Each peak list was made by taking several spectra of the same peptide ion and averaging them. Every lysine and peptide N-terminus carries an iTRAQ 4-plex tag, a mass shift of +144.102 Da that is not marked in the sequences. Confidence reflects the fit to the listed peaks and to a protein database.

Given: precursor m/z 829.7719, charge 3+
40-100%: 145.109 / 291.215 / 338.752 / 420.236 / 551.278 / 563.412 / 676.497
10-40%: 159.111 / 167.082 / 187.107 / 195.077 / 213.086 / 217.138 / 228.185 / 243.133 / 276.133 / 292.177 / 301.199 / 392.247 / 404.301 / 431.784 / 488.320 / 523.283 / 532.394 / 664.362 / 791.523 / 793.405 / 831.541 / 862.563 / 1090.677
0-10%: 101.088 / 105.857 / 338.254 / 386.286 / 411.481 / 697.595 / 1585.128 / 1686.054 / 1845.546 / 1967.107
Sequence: FQMLETSSVDDDLADLKK
Conf.: firm, 99%
Not ruled out: none in contention
Modifications: only the fixed ones; Monoisotopic mass: 2486.2940 Da; Matched intensity: 74%; Bonds covered: 11 of 17; Order not shown by the fragments: T6-D11, D12-L13
Identified fragments: intact tag 145.109, int(SV-CO) 159.111, int(SV) 187.107, int(LE) 243.133, y1 291.215, b1 292.177, y3(2+) 338.752, int(LK) 386.286, b2 420.236, y5(2+) 431.784, a3 523.283, b3 551.278, y2 563.412, b4 664.362, y3 676.497, y4 791.523, b5 793.405, y5 862.563, y7 1090.677

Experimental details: Sample species: Arabidopsis thaliana. Fragmented by HCD.